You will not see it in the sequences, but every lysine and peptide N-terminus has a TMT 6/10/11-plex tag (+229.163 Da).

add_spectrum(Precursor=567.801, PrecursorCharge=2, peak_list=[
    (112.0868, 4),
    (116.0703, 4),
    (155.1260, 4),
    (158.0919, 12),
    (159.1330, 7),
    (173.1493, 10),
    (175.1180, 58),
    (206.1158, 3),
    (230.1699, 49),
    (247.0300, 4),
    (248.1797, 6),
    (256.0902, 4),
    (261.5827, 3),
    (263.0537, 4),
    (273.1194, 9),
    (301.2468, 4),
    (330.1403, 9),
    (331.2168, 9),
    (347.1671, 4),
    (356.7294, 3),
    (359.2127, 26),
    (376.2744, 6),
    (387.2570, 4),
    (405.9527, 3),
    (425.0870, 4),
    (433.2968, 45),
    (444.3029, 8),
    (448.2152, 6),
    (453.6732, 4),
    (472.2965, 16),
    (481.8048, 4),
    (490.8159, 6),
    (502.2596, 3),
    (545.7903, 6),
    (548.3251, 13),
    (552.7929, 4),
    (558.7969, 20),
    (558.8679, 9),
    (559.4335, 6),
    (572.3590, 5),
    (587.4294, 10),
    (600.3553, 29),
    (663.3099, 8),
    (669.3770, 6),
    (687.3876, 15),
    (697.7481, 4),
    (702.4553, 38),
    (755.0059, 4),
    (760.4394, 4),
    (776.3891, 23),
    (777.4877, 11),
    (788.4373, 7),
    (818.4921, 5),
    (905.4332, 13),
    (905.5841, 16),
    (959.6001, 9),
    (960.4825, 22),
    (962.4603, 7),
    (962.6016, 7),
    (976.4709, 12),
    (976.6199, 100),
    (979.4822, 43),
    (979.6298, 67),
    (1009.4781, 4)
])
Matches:
- EIQSTGDR - very high
Elemental formula: C43[13C]4H80N13[15N]O18
Calculated mass: 1133.5880 Da
Explained intensity: 40%
Backbone bonds with an ion: 6 of 7
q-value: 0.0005
Protein: Plectin (PLEC, A0A8I3N0L9)
Residues: 753-760
Precursor neutral mass: 1133.587 Da
Stretches of unproven order: G6-D7
Peak assignments: 112.0868 [imm R-NH3]; 158.0919 [y(1)-NH3]; 175.1180 [y(1)]; 230.1699 [whole tag]; 273.1194 [y(2)-NH3]; 330.1403 [y(3)-NH3]; 331.2168 [a(1)]; 347.1671 [y(3)]; 359.2127 [b(1)]; 444.3029 [a(2)]; 448.2152 [y(4)]; 472.2965 [b(2)]; 558.7969 [precursor-H2O++]; 572.3590 [a(3)]; 600.3553 [b(3)]; 663.3099 [y(6)]; 669.3770 [b(4)-H2O]; 687.3876 [b(4)]; 760.4394 [a(5)]; 776.3891 [y(7)]; 788.4373 [b(5)]; 960.4825 [b(7)]

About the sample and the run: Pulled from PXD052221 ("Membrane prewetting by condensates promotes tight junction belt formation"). Sample source (organism): Canis lupus familiaris. The sample: strain: MDCK-II. Digestion protease: trypsin. The data come from Orbitrap Fusion Lumos.